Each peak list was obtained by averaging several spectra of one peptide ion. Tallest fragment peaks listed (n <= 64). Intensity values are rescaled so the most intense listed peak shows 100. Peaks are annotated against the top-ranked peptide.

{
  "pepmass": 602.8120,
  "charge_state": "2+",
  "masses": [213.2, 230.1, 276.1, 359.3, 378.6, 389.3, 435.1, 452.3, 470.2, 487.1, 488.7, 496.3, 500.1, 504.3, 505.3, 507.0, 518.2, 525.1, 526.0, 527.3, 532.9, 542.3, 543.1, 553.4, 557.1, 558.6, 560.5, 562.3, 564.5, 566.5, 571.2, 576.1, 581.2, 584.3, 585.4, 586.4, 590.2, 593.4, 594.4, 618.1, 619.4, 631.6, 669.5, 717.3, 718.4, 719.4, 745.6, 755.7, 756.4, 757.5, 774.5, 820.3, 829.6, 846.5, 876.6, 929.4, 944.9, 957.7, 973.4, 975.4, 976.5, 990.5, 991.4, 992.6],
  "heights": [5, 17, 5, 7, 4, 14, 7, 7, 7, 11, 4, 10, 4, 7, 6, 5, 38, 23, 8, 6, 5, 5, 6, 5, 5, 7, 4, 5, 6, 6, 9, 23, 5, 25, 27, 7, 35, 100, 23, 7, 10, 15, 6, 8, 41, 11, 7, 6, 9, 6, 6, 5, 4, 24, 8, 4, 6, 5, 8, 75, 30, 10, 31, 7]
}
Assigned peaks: 213.2: b2-NH3, 230.1: b2, 276.1: y2, 359.3: b3, 389.3: y3, 470.2: b4-NH3, 487.1: b4, 518.2: y4, 593.4: prec-H2O 2+, 631.6: y5, 718.4: y6, 719.4: y6 M+1, 846.5: y7, 929.4: b8, 975.4: y8, 976.5: y8 M+1
Possible sequences:
* TQEQSIELTR (confidence 99%)
Modified residues: none
Molecular formula: C49H85N15O20
Intensity explained: 47%
Source protein: Gamma tubulin complex adapter mto1 (mto1, O94488)
Residues whose order the peaks leave open: T1-Q2, T9-R10

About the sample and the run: Sample from Schizosaccharomyces pombe. The experiment used CID for fragmentation. Low-resolution MS/MS; allow 0.5 m/z on fragment masses.